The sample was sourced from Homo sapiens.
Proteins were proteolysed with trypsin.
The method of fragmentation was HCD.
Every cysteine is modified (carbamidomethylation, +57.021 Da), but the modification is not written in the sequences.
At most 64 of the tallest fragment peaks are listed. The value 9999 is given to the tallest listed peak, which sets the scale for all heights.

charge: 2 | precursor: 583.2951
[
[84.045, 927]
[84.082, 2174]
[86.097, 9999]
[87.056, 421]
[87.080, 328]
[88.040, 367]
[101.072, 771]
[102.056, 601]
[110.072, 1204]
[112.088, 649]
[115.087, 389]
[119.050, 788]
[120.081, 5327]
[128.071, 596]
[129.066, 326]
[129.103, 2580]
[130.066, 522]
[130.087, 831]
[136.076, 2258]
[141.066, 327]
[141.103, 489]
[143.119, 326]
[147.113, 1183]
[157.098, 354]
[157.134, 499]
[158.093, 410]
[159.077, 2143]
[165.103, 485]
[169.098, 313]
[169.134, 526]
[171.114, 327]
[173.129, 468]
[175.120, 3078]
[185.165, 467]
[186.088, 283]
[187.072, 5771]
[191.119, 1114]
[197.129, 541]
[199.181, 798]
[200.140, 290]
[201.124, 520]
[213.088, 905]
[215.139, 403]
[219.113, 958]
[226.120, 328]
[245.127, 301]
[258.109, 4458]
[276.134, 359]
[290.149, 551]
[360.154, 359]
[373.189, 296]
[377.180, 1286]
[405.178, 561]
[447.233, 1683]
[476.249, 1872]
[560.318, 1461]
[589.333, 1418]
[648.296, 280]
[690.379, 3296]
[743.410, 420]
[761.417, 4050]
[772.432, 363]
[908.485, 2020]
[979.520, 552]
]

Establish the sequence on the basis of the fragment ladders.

Since the precursor at m/z 583.2951 has charge 2+, its neutral mass is 1164.576 Da.

y ions read from the C-terminal end; the starting point is water plus a proton (19.018):
y1 175.120: +156.102 = R
y2 290.149: +115.029 = D
y3 377.180: +87.031 = S
y4 476.249: +99.069 = V
y5 589.333: +113.084 = L/I
y6 690.379: +101.046 = T
y7 761.417: +71.038 = A
y8 908.485: +147.068 = F
y9 979.520: +71.035 = A
From the end of the y ladder to the whole peptide (MH+): 186.06 = a gap, perhaps W, or A + D, or E + G

b ladder, read from the N-terminal end, beginning with a proton (1.007):
b? 187.072: +186.065 = a gap, perhaps W, or A + D, or E + G
b? 258.109: +71.037 = A
b? 405.178: +147.069 = F

These steps get as far as [186.065 Da]AFATLVSDR, leaving the gaps open. Mass does not tell L from I, so L stands for either.

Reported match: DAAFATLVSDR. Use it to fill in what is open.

186.065 = DA (calculated 186.064)
Peptide mass: 1164.578 Da (calculated).

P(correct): 99%
Peak identities: 86.097 is immonium L/I | 88.040 is a1 | 112.088 is immonium R-NH3 | 120.081 is immonium F | 158.093 is y1-NH3 | 159.077 is a2 | 175.120 is y1 | 187.072 is b2 | 191.119 is int. AF-CO | 197.129 is int. TL-H2O | 215.139 is int. TL | 219.113 is int. AF | 258.109 is b3 | 290.149 is y2 | 360.154 is y3-NH3 | 377.180 is y3 | 405.178 is b4 | 476.249 is y4 | 589.333 is y5 | 690.379 is y6 | 743.410 is y7-H2O | 761.417 is y7 | 908.485 is y8 | 979.520 is y9